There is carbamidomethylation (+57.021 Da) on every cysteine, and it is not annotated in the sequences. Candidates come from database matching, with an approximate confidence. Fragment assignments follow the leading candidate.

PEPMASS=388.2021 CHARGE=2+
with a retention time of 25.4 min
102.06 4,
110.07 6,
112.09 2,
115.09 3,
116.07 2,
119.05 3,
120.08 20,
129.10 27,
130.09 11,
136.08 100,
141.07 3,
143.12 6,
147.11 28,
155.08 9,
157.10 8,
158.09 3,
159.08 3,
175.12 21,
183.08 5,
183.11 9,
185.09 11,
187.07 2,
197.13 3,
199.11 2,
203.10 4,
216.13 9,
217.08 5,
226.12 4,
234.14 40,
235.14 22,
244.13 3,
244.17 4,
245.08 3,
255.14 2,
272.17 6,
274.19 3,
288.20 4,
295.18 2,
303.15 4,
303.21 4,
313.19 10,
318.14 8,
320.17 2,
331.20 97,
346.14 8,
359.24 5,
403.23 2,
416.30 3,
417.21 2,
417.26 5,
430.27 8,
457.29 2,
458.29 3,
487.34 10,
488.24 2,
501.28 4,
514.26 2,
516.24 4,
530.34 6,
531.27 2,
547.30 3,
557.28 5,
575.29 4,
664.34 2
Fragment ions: 331.20 (y3), 147.11 (y1), 129.10 (a2), 130.09 (y1-NH3), 313.19 (y3-H2O), 216.13 (a3), 157.10 (b2), 226.12 (b3-H2O), 244.17 (y2), 244.13 (b3), 514.26 (y5-H2O)
Call: GVSSNSPK
Reliability: 0.60
Other candidates: none
Precursor neutral mass: 774.390 Da

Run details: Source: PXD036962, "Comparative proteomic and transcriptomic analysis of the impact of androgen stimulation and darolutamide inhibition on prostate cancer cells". In terms of species, the sample is from Homo sapiens. VCaP cells lysed in 5% SDS, trypsin digestion (S-trap), high-pH reverse phase fractionation into 6 fractions, 2 h nanoLC-MS/MS on Q Exactive Plus, label-free quantification with MaxQuant. Conditions of this sample: strain: VCaP; material: prostate cancer cell line. Digestion enzyme: trypsin. Mass spectrometer Q Exactive Plus, fragmentation HCD.